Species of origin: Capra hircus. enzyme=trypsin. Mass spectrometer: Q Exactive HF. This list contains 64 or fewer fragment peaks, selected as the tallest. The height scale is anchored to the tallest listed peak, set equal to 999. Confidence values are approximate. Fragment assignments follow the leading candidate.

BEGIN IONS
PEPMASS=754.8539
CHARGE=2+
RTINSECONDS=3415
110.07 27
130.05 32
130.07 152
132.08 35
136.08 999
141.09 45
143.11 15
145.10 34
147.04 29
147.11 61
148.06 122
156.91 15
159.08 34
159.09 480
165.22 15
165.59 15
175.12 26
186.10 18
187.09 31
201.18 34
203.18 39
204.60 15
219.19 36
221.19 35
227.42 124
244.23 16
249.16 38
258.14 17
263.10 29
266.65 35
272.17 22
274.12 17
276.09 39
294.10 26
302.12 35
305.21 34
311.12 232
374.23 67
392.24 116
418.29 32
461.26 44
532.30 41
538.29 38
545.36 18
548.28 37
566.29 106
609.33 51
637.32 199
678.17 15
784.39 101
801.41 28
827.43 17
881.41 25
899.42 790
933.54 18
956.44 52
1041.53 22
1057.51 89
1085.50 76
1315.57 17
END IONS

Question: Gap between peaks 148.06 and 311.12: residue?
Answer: That is a gap of 163.06, so it matches tyrosine (Y) (residue mass 163.06).

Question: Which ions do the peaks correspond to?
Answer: 148.06 (y1 +E), 311.12 (y2 +Y), 392.24 (b1 +[iTRAQ8plex]-S), 566.29 (b2 +C[Propionamide]), 637.32 (b3 +A), 784.39 (b4 +F), 899.42 (b5 +D), 1085.50 (b6 +W), 130.05 (y1-H2O), 548.28 (b2-H2O), 881.41 (b5-H2O), 538.29 (a2), 609.33 (a3), 1057.51 (a6), 263.10 (internal-FD), 136.08 (Y immonium), 159.09 (W immonium), 305.21 (intact tag)

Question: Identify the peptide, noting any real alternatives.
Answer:
1. [iTRAQ8plex]-SC[Propionamide]AFDWIYE, probability 90%

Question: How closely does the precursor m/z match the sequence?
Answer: The calculated m/z is 754.8553, so the error is -1.8 ppm.

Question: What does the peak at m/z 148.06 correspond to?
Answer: Ion y1 is the peak at m/z 148.06: the last residue (E), charge 1+.

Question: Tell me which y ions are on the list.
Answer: y1 and y2.

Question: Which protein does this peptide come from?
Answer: Nucleoside diphosphate kinase (NME2, A0A452FJ15), residues 144 to 152.